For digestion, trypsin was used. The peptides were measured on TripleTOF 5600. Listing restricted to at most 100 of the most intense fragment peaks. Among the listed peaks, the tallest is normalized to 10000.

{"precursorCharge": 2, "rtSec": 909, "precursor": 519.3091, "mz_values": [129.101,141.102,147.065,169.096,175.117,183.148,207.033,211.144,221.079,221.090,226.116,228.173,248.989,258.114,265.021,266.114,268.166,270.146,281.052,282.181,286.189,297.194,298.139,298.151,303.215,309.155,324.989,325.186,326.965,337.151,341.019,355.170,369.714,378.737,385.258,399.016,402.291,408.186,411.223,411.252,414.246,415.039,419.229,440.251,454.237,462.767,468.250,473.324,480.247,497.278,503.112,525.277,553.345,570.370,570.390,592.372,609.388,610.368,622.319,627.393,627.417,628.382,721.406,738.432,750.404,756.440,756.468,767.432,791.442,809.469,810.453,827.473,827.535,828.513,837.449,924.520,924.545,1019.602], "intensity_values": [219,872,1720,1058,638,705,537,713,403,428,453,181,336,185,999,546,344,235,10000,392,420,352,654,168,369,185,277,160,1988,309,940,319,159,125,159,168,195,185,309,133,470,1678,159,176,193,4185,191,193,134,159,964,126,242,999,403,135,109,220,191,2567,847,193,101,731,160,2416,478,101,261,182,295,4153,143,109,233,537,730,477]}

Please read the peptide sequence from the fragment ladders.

A precursor at m/z 519.3091 with charge 2+ means a neutral mass of 1036.604 Da.

y ladder as read from the C-terminus, with water plus a proton (19.018) as the base:
y1 175.117: +156.099 = R
y2 303.215: +128.098 = K
y4 473.324: +170.109 = possibly A + V, or G + L/I
y5 570.370: +97.046 = P
y6 627.393: +57.023 = G
y7 756.440: +129.047 = E
y8 827.473: +71.033 = A
y9 924.520: +97.047 = P
Spacing between the final y ion and MH+: 113.09 = L/I

Beginning at a proton (1.007), read the b ions from the N-terminus:
b2 211.144: +210.137 = possibly L/I + P
b3 282.181: +71.037 = A
b4 411.223: +129.042 = E
b5 468.250: +57.027 = G

From these steps alone: LPAEGP<170.109>KR. I and L are not distinguished.

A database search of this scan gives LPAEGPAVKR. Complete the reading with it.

170.109 Da is AV, whose residues add up to 170.106.
The peptide's calculated mass is 1036.603 Da.

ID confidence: secure, 99%
Fragment matches: 175.117 y(1) | 183.148 a(2) | 211.144 b(2) | 268.166 PAV internal | 282.181 b(3) | 286.189 y(2)-NH3 | 298.139 PAE internal | 303.215 y(2) | 325.186 GPAV internal | 369.714 y(7)-H2O^2+ | 385.258 y(3)-NH3 | 411.223 b(4) | 414.246 y(8)^2+ | 440.251 a(5) | 462.767 y(9)^2+ | 468.250 b(5) | 473.324 y(4) | 553.345 y(5)-NH3 | 570.370 y(5) | 610.368 y(6)-NH3 | 627.393 y(6) | 738.432 y(7)-H2O | 756.440 y(7) | 809.469 y(8)-H2O | 810.453 y(8)-NH3 | 827.473 y(8) | 924.520 y(9)